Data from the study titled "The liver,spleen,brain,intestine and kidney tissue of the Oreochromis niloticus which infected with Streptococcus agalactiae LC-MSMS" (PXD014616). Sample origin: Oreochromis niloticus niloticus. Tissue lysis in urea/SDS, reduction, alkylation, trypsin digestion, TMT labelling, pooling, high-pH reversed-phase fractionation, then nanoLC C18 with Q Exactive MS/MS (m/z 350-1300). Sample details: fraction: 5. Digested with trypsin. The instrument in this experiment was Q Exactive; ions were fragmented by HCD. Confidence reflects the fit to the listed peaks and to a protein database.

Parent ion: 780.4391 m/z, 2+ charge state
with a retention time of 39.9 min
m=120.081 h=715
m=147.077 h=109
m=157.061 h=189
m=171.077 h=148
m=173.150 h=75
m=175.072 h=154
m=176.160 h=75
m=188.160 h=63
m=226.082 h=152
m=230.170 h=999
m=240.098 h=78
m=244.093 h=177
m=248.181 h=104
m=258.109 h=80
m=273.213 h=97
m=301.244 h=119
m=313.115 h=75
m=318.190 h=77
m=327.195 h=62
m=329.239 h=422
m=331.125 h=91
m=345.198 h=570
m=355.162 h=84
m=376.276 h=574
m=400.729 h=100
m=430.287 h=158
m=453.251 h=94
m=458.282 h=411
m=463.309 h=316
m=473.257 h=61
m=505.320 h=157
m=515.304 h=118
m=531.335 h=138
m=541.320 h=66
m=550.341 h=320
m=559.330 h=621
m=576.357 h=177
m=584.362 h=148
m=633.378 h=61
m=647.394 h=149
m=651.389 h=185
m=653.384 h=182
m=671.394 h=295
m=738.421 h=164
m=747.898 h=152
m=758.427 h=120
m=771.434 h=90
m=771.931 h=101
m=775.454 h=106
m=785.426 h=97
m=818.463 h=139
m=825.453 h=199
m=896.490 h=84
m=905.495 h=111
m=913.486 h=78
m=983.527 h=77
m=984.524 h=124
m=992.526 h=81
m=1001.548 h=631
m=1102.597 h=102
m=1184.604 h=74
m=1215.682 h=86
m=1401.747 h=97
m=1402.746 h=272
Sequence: [TMT6plex]-DLTPEQAAEK[TMT6plex]
Confidence: secure, 99%
Alternatives: none in contention
Modifications: a TMT 6/10/11-plex tag on the N-terminus and a TMT 6/10/11-plex tag on K10
Monoisotopic mass: 1558.8608 Da
Error: +1.8 ppm
Matched intensity: 47%
Bond coverage: 8 of 9
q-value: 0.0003
Source protein: Galactose-1-phosphate uridylyltransferase (GALT, A0A669C3S9)
Location: 363-372
Protein's organism: Oreochromis niloticus
Neutral mass: 1558.864 Da
Order not fixed by the main ion series: P4-E5
Peak assignments: 230.170 = intact tag, 345.198 = b1, 355.162 = internal PEQ, 376.276 = y1, 430.287 = a2, 458.282 = b2, 505.320 = y2, 531.335 = a3, 541.320 = b3-H2O, 559.330 = b3, 576.357 = y3, 647.394 = y4, 758.427 = y5-NH3, 771.434 = precursor-H2O^2, 771.931 = precursor-NH3^2, 775.454 = y5, 785.426 = b5, 913.486 = b6, 984.524 = b7, 1001.548 = y7, 1102.597 = y8, 1184.604 = b9, 1215.682 = y9